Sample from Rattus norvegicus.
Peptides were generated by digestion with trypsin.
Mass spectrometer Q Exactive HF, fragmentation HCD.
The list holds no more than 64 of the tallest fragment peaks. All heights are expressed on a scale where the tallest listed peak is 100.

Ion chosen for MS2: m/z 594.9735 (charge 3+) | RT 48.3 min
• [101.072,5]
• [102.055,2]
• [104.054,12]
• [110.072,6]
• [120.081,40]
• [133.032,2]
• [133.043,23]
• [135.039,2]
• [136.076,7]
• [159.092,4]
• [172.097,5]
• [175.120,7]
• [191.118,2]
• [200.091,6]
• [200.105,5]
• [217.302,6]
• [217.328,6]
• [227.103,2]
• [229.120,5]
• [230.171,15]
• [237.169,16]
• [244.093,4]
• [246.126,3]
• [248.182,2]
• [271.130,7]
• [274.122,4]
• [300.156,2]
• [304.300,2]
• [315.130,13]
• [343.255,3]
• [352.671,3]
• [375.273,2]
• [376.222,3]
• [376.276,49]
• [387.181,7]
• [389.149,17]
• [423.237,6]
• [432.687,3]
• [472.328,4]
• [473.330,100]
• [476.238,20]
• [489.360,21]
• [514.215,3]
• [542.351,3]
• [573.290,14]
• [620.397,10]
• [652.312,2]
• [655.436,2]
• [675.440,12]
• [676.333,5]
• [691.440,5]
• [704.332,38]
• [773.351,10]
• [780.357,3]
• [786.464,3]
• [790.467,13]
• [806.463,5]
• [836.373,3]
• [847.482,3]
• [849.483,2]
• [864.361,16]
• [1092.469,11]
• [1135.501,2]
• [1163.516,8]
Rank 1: [+229.1629]-MDPMC[+57.0215]LDAFPK[+229.1629]
Posterior probability: 99%
Modified residues: a TMT 6/10/11-plex tag on the N-terminus, carbamidomethylation on C5 and a TMT 6/10/11-plex tag on K11
Precursor error: +3.7 ppm
Intensity explained: 68%
Bonds covered: 9 of 10
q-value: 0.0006
Protein: Glutathione S-transferase class-mu 26 kDa isozyme (P08515)
Protein positions: 165-175
Taxon: Schistosoma japonicum
Precursor neutral mass: 1781.899 Da
Termini: one end was not made by the enzyme
Stretches of unproven order: M1-D2
Ion assignments: 473.33 y2; 376.28 y1; 120.08 Imm-F; 704.33 b4; 133.04 Imm-C(cam); 476.24 b2; 389.15 int(C[+57.0215]LD); 237.17 y2^2; 864.36 b5; 230.17 whole tag; 573.29 b3; 104.05 Imm-M; 1092.47 b7; 620.40 y3; 1163.52 b8; 691.44 y4; 229.12 int(LD); 806.46 y5; 676.33 a4; 274.12 int(C[+57.0215]L); 246.13 int(C[+57.0215]L-CO); 836.37 a5; 300.16 int(LDA)